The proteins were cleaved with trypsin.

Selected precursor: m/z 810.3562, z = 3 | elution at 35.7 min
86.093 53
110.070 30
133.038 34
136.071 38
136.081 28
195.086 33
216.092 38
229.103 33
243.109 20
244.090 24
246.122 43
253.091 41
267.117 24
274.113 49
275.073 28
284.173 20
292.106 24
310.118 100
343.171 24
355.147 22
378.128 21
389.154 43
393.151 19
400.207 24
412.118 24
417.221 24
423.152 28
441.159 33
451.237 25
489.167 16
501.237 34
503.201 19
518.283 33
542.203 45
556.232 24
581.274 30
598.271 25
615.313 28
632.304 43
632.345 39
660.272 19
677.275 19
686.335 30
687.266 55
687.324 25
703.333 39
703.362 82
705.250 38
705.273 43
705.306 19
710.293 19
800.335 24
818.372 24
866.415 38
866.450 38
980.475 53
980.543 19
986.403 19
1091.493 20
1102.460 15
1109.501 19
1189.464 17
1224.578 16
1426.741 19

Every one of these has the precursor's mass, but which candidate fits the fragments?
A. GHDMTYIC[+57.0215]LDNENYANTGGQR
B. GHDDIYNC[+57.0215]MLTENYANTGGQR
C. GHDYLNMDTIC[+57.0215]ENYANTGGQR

A.

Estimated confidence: 99%
Interpreted peaks:
417.221 → y4
518.283 → y5
632.304 → y6
703.362 → y7
866.415 → y8
980.475 → y9
1109.501 → y10
195.086 → b2
310.118 → b3
441.159 → b4
542.203 → b5
705.273 → b6
818.372 → b7
1091.493 → b9
343.171 → y3-NH3
400.207 → y4-NH3
501.237 → y5-NH3
615.313 → y6-NH3
686.335 → y7-NH3
986.403 → y17-NH3++
292.106 → b3-H2O
423.152 → b4-H2O
687.266 → b6-H2O
800.335 → b7-H2O
677.275 → a6
243.109 → int. GGQ
253.091 → int. HD
389.154 → int. C[+57.0215]LD
503.201 → int. C[+57.0215]LDN
110.070 → immonium H